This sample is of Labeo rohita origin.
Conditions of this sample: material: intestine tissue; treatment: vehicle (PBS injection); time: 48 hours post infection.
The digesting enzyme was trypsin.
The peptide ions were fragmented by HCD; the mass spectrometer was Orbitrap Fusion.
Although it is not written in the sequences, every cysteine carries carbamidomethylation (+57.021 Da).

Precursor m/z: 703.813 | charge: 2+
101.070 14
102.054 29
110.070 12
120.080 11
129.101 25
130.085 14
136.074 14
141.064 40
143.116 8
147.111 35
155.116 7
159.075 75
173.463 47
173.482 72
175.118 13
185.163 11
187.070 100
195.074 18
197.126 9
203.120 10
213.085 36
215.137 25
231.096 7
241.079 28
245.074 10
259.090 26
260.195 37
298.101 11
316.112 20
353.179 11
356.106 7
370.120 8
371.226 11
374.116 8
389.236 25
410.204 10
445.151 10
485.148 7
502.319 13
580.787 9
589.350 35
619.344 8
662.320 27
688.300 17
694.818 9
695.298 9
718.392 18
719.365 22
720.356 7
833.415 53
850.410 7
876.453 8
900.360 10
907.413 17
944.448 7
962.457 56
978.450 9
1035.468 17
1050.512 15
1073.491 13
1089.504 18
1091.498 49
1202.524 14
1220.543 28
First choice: GEEEEDESLELK (0.99)
Modified residues: none
Molecular formula: C57H91N13O28
Explained intensity: 57%
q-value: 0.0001
Order not shown by the fragments: G1-E2
Annotation:
y1 147.11
y2 260.20
y3 389.24
y4 502.32
y5 589.35
y6 718.39
y7 833.42
y8 962.46
y9 1091.50
y10 1220.54
b2 187.07
b3 316.11
b4 445.15
y1-18 129.10
y1-17 130.09
y3-18 371.23
y8-18 944.45
y9-18 1073.49
y10-18 1202.52
b3-18 298.10
a2 159.08
precursor-17^2 695.30
int EE-28 231.10
int EE-18 241.08
int ED 245.07
int EE 259.09
int EED-18 356.11
int EED 374.12
Imm-E 102.05